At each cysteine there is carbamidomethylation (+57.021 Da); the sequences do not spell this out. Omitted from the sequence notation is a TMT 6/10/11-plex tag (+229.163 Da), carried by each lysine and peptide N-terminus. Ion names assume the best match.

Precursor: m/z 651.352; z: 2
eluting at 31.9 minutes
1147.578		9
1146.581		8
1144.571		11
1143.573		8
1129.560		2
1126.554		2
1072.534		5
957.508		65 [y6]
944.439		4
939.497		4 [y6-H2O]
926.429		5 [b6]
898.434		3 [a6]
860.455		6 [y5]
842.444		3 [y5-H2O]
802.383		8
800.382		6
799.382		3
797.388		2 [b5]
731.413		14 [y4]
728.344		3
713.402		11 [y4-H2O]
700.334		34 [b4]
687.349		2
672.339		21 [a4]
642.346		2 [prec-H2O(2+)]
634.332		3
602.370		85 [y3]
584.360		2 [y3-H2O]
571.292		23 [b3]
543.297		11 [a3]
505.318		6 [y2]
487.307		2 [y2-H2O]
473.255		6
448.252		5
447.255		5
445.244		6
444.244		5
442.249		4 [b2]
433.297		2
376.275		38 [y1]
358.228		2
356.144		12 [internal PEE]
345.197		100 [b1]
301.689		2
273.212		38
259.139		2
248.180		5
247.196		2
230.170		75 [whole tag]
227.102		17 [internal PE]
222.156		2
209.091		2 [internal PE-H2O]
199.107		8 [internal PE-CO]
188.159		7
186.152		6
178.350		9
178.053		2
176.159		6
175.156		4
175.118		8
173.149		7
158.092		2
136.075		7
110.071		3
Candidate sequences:
#1 DPEEPEK: almost certain, 99%
Mods: only the fixed ones
Formula: C51[13C]8H94N10[15N]2O20
Calculated monoisotopic mass: 1300.6916 Da
Intensity explained: 72%
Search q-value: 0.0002
Protein match: Peptidylprolyl isomerase domain and WD repeat-containing protein 1 (PPWD1, Q96BP3)
Neutral mass: 1300.689 Da

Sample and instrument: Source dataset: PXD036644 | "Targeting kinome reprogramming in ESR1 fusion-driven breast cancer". The study's record names Homo sapiens and Mus musculus. Cryo-pulverized tumors lysed in 8M urea, LysC/trypsin digested, TMT11 labelled, high-pH RP fractionated (96 to 25 fractions); Fe-NTA phosphopeptide enrichment; Easy-nLC 1200 with Orbitrap Fusion Lumos, HCD. Protein digestion was performed with trypsin. Precursor fragmentation: HCD.